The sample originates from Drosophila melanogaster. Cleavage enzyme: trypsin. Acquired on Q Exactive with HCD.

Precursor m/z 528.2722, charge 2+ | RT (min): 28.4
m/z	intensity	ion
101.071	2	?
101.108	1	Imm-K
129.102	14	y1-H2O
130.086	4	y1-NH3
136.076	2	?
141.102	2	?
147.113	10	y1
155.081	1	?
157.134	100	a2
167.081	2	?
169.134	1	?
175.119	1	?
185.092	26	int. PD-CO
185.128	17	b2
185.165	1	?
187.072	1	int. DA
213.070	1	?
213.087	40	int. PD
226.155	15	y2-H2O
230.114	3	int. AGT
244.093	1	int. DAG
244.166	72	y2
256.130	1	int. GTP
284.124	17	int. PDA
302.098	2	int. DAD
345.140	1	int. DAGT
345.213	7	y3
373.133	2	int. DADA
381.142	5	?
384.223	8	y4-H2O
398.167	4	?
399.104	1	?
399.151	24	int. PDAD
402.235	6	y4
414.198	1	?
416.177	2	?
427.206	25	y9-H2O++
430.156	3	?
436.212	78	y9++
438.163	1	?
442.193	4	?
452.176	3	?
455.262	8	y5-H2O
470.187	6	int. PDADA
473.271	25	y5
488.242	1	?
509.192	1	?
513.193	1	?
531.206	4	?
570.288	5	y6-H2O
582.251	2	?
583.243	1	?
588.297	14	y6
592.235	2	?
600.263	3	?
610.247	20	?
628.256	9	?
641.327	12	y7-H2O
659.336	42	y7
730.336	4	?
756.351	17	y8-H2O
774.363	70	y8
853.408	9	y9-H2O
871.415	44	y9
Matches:
1) AIPDADAGTPK	99%
Formula: C45H74N12O17
Calculated monoisotopic mass: 1054.5295 Da
Intensity explained: 89%
Bond coverage: 9 of 10
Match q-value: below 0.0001
Protein: LD23810p (CG9346, Q7K0X5)
Protein's organism: Drosophila melanogaster